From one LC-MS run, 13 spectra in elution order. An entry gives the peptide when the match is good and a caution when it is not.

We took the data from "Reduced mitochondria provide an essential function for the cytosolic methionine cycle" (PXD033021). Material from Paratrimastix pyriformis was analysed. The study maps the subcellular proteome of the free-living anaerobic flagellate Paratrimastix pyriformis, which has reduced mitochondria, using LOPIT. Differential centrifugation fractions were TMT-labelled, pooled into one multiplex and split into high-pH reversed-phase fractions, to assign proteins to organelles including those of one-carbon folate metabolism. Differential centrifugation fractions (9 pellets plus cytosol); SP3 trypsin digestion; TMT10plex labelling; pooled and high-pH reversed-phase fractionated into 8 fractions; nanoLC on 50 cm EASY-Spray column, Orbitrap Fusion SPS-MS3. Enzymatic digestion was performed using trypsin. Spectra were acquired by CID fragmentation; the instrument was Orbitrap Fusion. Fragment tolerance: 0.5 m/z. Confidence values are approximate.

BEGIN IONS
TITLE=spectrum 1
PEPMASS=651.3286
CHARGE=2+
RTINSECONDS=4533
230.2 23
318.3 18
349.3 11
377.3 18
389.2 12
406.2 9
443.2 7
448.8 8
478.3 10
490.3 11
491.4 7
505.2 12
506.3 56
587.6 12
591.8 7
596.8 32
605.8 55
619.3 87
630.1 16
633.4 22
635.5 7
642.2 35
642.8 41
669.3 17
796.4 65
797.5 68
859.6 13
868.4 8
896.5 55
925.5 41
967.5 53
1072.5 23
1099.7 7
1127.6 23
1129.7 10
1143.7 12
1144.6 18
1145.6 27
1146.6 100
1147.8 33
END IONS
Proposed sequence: [+229.1629]-FEYQVAC[+57.0215]R
How sure: high
Intensity explained: 49%
Matched peaks:
b4	797.5
y6	796.4
b2	506.3
b5	896.5
b6	967.5
y7	925.5
precursor-H2O^2	642.2
b7	1127.6
y5	633.4
y2-NH3	318.3
b1	377.3
b3	669.3
y4	505.2
y3-NH3	389.2
a1	349.3
a2	478.3
y3	406.2
a7	1099.7

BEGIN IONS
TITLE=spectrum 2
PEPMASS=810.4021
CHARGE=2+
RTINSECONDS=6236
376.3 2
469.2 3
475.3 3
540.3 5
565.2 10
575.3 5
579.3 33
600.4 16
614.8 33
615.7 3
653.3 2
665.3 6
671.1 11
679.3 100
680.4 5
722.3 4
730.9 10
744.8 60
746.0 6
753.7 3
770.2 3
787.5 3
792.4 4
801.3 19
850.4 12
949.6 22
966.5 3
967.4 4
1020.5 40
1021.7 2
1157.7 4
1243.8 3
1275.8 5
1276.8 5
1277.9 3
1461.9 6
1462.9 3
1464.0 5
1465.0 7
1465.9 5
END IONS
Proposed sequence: [+229.1629]-DTEFQVAHAEML
How sure: high
Intensity explained: 77%
Matched peaks:
b10^2	679.3
b11^2	744.8
b7	1020.5
b8^2	579.3
b9^2	614.8
b6	949.6
precursor-H2O^2	801.3
y5	600.4
b5	850.4
y6	671.1
b3	575.3
y11	1275.8
b8	1157.7
b4	722.3
y7	770.2
y6-H2O	653.3

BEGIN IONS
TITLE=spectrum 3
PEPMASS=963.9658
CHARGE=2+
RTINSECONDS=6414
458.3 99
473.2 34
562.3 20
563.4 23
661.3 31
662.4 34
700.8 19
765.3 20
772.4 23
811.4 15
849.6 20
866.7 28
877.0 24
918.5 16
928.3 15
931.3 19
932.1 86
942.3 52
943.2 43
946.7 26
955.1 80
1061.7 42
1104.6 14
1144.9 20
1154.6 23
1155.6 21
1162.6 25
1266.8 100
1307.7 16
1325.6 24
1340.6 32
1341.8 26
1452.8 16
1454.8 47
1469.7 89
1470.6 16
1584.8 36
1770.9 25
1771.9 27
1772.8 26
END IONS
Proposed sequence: [+229.1629]-IDQWC[+57.0215]Q[+0.9840]TYEANIR
How sure: high
Intensity explained: 45%
Matched peaks:
b2	458.3
y11	1469.7
precursor-H2O^2	955.1
b9	1454.8
b6	1061.7
y12	1584.8
y4	473.2
y7	866.7
b7	1162.6
b8	1325.6
b4	772.4
y7-NH3	849.6
y6	765.3
y11 iso1	1470.6
y11-NH3	1452.8
b8-H2O	1307.7

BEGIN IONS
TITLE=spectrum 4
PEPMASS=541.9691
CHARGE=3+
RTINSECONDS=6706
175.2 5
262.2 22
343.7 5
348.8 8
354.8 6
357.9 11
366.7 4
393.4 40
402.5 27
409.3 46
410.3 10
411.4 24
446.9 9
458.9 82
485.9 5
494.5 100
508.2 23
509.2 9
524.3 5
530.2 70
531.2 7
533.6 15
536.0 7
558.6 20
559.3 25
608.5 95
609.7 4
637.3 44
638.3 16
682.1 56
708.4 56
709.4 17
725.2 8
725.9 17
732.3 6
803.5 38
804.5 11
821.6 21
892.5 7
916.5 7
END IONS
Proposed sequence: [+229.1629]-ISNSTAIAEVFSR
How sure: high
Intensity explained: 82%
Matched peaks:
b8^2	494.5
b10^2	608.5
b7^2	458.9
y6	708.4
b11^2	682.1
y3	409.3
y5	637.3
b6-H2O^2	393.4
b6	803.5
b6^2 or y7-H2O^2	402.5
b9^2	559.3
y7^2	411.4
y4	508.2
y2	262.2
y7	821.6
y6 iso1	709.4
y5 iso1	638.3
b6 iso1	804.5
y3 iso1	410.3
y8^2	446.9
y4 iso1	509.2
b7	916.5
y8	892.5
precursor-H2O^3	536.0
b5	732.3
y6^2	354.8
y1	175.2

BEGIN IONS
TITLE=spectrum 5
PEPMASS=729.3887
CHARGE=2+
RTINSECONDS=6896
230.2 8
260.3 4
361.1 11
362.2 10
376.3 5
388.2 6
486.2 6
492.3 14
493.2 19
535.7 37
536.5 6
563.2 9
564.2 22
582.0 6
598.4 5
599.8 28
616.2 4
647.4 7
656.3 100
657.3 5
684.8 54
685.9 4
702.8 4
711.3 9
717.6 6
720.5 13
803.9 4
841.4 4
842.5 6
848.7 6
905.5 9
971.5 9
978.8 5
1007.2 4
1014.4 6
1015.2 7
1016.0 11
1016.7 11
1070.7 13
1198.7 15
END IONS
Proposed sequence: [+229.1629]-LDAPSEEVQLGA
How sure: fairly high
Intensity explained: 14%
Matched peaks:
b9	1198.7
b8	1070.7
precursor-H2O^2	720.5
b7	971.5
b6	842.5
y4	388.2
y6	616.2
y3	260.3

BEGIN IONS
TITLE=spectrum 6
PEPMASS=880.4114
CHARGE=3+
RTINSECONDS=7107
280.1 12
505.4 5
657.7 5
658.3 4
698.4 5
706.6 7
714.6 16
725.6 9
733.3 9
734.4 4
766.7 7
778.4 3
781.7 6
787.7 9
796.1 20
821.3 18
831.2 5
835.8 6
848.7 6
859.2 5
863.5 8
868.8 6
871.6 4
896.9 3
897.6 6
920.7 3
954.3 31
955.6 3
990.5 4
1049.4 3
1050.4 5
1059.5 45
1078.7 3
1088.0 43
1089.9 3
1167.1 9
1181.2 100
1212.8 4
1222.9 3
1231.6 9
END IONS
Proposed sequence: [+229.1629]-HNYYEAAHVIYSDNPLGWTC[+57.0215]
How sure: fairly high
Intensity explained: 40%
Matched peaks:
b17^2	1088.0
b14^2	954.3
b11^2	796.1
b19^3	821.3
b10^2	714.6
y2	280.1
y6	733.3
b17^3	725.6
b18^3 or b11-NH3^2	787.7
b6-NH3	990.5
y6 iso1	734.4
b13^2	896.9
y9	1049.4

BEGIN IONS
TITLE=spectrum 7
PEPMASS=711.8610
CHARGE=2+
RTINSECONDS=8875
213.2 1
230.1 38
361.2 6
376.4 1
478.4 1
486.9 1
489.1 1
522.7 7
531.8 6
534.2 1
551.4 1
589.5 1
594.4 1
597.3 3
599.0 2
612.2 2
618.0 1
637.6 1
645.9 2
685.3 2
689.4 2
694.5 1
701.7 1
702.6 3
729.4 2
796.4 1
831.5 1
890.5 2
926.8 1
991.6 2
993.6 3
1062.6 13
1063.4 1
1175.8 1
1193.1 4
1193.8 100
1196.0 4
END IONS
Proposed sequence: [+229.1629]-FLDLGDTAMPN
How sure: fairly high
Intensity explained: 72%
Matched peaks:
b9	1193.8
y2	230.1
b8	1062.6
y3	361.2
b6	890.5
b7	991.6
b8 iso1	1063.4

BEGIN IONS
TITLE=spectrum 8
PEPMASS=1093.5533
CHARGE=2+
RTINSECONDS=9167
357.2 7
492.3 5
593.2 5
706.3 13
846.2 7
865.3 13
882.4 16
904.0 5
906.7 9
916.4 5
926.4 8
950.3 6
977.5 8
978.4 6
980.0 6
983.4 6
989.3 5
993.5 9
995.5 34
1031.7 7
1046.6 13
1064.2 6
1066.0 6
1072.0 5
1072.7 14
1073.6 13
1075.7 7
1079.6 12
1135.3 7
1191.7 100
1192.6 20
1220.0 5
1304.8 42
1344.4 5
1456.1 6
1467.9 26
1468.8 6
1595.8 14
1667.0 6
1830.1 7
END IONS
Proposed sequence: NELYAQYITPSTVLTWMR
How sure: high
Intensity explained: 70%
Matched peaks:
y10	1191.7
y11	1304.8
b8	995.5
y12	1467.9
y10 iso1	1192.6
b7	882.4
y9-H2O	1072.7
y13	1595.8
b7-NH3	865.3
y5	706.3
b9-NH3	1079.6
y7 or y15-H2O^2	906.7
y8	993.5
b8-H2O	977.5
y15	1830.1
b3	357.2
y12 iso1	1468.8
y4	593.2

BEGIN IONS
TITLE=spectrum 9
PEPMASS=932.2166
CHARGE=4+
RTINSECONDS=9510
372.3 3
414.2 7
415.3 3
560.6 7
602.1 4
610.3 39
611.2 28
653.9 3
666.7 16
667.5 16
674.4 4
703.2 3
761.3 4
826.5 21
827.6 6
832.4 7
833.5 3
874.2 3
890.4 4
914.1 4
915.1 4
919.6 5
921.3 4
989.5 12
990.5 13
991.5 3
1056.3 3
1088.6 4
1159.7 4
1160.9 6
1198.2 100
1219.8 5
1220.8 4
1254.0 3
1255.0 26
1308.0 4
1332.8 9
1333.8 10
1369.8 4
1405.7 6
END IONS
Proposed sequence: [+229.1629]-AIPSYAC[+57.0215]QVLPEGYSVDAGDMIAVYPLQDTPR
How sure: fairly high
Intensity explained: 31%
Matched peaks:
b9^2	610.3
y7	826.5
y8	989.5
b10	1332.8
b6	832.4
b2	414.2
y7 iso1	827.6
b9	1219.8
b5	761.3
y10	1159.7
y9	1088.6
b9 iso1	1220.8
y19^2	1056.3
b6 iso1	833.5

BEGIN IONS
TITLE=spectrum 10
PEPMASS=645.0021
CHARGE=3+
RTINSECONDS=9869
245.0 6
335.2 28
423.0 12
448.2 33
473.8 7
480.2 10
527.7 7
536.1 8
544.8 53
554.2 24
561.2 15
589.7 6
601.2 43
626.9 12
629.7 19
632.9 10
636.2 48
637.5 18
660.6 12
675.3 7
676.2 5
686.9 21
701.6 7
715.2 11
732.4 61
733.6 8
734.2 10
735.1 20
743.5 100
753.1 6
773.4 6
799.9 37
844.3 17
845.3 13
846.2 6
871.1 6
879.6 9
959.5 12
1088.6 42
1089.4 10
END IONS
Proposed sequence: [+229.1629]-LN[+0.9840]SDLADELGNLLC[+57.0215]R
How sure: fairly high
Intensity explained: 72%
Matched peaks:
b12^2	743.5
y6	732.4
b8^2	544.8
b9^2	601.2
b8	1088.6
b13^2	799.9
y3	448.2
y2	335.2
b11^2	686.9
b10^2	629.7
y11^2	637.5
b6	844.3
y4	561.2
b7	959.5
b4	660.6
b6^2 or y7^2	423.0
b7^2	480.2
y6 iso1	733.6
y5	675.3
b5	773.4
b14-H2O^2	871.1

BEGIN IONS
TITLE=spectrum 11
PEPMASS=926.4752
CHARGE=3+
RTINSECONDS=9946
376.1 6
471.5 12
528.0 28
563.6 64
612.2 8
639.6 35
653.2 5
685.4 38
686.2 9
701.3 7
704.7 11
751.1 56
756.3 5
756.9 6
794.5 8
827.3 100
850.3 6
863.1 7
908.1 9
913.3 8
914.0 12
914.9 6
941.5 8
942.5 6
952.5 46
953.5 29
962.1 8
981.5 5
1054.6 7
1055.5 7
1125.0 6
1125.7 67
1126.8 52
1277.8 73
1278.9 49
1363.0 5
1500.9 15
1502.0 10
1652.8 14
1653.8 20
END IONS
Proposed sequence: [+229.1629]-TPTPPAFLAPFMPQ[+0.9840]VPTTSEFDR
How sure: fairly high
Intensity explained: 86%
Matched peaks:
y14^2	827.3
y11	1277.8
b9	1125.7
b9^2	563.6
b12^2	751.1
b9 iso1	1126.8
y11 iso1	1278.9
y8	952.5
b11^2	685.4
y11^2	639.6
y8 iso1	953.5
b8^2	528.0
b12	1500.9
y14	1652.8
b7^2	471.5
y12^2	704.7
b12 iso1	1502.0
b16^2	962.1
b7	941.5
b6	794.5
b8	1054.6
b7 iso1	942.5
y20^2	1125.0
y5	653.2

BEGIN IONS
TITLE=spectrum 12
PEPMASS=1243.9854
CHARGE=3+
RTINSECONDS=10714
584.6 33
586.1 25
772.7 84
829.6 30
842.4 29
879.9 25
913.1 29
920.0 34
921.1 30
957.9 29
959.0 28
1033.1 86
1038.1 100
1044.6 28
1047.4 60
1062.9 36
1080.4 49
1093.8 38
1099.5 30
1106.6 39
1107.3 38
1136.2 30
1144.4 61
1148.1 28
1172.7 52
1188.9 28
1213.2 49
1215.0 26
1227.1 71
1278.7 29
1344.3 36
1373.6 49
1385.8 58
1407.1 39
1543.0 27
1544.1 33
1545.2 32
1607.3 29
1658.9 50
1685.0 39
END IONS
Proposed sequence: [+229.1629]-LAGLPFESPADEGLGGYGILPNSVILSC[+57.0215]LPASER picked at isotope +1
How sure: low
Close rivals: [+229.1629]-SSNFTSNNVAPGQADATRAAVVSLAGSPTRDLVAR (very low)
More than one sequence is compatible with the scan.
Matched peaks (top candidate):
b4	584.6
y21-H2O^2	1099.5
b15^2	842.4
b8	1044.6
y14	1543.0

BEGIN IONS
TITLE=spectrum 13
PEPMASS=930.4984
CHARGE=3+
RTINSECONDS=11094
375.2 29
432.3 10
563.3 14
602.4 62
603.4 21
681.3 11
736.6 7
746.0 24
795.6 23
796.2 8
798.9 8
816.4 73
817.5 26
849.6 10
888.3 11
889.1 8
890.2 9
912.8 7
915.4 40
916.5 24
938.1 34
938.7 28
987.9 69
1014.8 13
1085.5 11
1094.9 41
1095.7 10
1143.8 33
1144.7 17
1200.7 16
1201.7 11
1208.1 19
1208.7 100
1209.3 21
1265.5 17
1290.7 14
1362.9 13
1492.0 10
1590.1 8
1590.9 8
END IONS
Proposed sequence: [+229.1629]-TTPDELGSLFAEVGEVVN[+0.9840]VNIISR
How sure: low
Close rivals: [+229.1629]-TTPDELGSLFAEVGEVVNVN[+0.9840]IISR (very low)
The peaks do not settle the modification site.
Matched peaks (top candidate):
y7	816.4
b17^2	987.9
y5	602.4
b19^2	1094.9
y8	915.4
b16^2	938.1
y10 or b9	1143.8
y3	375.2
y7 iso1	817.5
y8 iso1	916.5
b12^2	746.0
b13^2	795.6
y5 iso1	603.4
b21^2	1208.1
y11	1200.7
b10	1290.7
y9	1014.8
b15^2	888.3
y11 iso1	1201.7
b2	432.3
b13	1590.1
b13 iso1	1590.9